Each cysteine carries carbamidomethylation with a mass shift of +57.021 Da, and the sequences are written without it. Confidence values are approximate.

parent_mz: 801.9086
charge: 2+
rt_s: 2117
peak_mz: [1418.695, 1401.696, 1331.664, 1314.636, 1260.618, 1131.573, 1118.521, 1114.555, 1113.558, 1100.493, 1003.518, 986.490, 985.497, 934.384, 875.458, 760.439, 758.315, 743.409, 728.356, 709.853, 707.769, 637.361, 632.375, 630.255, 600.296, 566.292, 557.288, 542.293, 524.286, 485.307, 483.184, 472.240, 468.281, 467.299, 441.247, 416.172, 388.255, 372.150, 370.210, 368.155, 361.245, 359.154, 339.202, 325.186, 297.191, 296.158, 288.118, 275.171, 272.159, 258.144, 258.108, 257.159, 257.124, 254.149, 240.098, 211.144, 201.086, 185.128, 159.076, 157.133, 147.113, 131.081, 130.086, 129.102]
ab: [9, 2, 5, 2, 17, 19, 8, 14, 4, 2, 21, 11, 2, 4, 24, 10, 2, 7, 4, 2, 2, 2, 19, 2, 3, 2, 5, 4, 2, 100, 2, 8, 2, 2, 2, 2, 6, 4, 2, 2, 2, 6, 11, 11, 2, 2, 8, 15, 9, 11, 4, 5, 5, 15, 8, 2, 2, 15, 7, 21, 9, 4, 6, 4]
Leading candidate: ALSAEQQDQFPLQK (confidence 0.99)
Elemental formula: C70H111N19O24
Calculated mass: 1601.8049 Da
Matched intensity: 92%
Cleavages seen: 12 of 13
Protein match: Inactive peptidyl-prolyl cis-trans isomerase FKBP6 (FKBP6, O75344)
Protein positions: 153-166
Organism: Homo sapiens
Order taken from the database: A1-L2
Identified fragments:
y4 485.307
y7 875.458
a2 157.133
y8 1003.518
y5 632.375
y9 1131.573
y10 1260.618
b2 185.128
b3-H2O 254.149
y2 275.171
y9-NH3 1114.555
y8-NH3 986.490
b4-H2O 325.186
y2-NH3 258.144
int. PLQ 339.202
y6 760.439
y12 1418.695
b3 272.159
y1 147.113
b10 1118.521
int. SAE 288.118
int. EQ-H2O 240.098
b5 472.240
int. SA 159.076
y6-NH3 743.409
y1-NH3 130.086
y3 388.255
y2-H2O 257.159
y9-H2O++ 557.288
y11 1331.664
int. QQ 257.124
int. EQ 258.108
y1-H2O 129.102
b7 728.356
int. QQD 372.150
y9-H2O 1113.558
int. SA-CO 131.081
b6 600.296
y4-NH3 468.281
int. AE 201.086
y9++ 566.292
y12++ 709.853
b10-H2O 1100.493
int. PL 211.144
y8-H2O 985.497
y4-H2O 467.299
y11-NH3 1314.636

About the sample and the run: Sample organism: Homo sapiens. Fragmentation: HCD.